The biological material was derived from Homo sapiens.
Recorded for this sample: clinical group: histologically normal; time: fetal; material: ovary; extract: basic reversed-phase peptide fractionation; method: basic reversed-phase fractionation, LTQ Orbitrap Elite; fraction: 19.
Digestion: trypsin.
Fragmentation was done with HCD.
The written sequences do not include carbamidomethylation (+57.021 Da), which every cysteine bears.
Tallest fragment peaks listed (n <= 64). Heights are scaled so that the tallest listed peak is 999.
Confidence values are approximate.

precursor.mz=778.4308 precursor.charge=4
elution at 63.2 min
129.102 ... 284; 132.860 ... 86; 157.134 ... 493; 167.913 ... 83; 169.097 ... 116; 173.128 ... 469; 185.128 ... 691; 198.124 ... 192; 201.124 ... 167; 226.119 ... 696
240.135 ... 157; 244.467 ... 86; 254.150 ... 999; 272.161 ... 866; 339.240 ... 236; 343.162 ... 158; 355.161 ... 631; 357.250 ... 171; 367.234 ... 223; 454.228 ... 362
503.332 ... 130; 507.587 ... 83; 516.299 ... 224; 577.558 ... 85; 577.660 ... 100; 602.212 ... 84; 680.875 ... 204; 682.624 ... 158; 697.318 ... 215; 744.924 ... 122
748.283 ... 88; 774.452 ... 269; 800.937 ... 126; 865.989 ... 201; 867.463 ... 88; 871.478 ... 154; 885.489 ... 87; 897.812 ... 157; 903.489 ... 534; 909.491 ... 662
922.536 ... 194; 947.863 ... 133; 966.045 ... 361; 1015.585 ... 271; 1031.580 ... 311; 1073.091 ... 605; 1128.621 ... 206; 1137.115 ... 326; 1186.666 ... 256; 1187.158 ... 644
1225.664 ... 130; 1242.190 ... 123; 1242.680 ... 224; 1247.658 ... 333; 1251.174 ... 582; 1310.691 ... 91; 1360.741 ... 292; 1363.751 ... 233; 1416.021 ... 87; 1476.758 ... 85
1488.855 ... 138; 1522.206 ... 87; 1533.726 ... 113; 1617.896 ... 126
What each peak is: {"y1-18": 129.102, "a2": 157.134, "internal SL-28": 173.128, "b2": 185.128, "internal PQ-28": 198.124, "internal SL": 201.124, "internal PQ": 226.119, "b3-18": 254.150, "b3": 272.161, "internal VQD": 343.162, "internal PQE": 355.161, "b4-18": 367.234, "internal PQEV": 454.228, "y4": 503.332, "y9^2+": 516.299, "y15^3+": 577.660, "y12^2+": 680.875, "internal PQEVQD": 697.318, "y13^2+": 744.924, "y7": 774.452, "y14-17^2+": 800.937, "y15^2+": 865.989, "b16-17^2+": 867.463, "y8-18": 885.489, "y8": 903.489, "y24^3+": 909.491, "y16^2+": 922.536, "y17^2+": 966.045, "y18^2+": 1015.585, "y9": 1031.580, "y19^2+": 1073.091, "y10-18": 1128.621, "y20^2+": 1137.115, "y21^2+": 1186.666, "y21^2+ iso1": 1187.158, "y22-18^2+": 1242.190, "y22-17^2+": 1242.680, "y11": 1247.658, "y22^2+": 1251.174, "y12": 1360.741, "y24^2+": 1363.751, "y13": 1488.855, "y14": 1617.896}
Potential peptides:
1) IASLPQEVQDVSLLEKITDKEAAERLSK: 99%
Molecular formula: C135H232N36O47 | Monoisotopic mass: 3109.6871 Da | Bond coverage: 19 of 27 | Protein: Regulation of nuclear pre-mRNA domain-containing protein 1B (RPRD1B, Q9NQG5) | Residues: 201-228 | Protein's organism: Homo sapiens | Residues whose order the peaks leave open: I1-A2, P5-Q6, T18-D19, A22-E24, R25-K28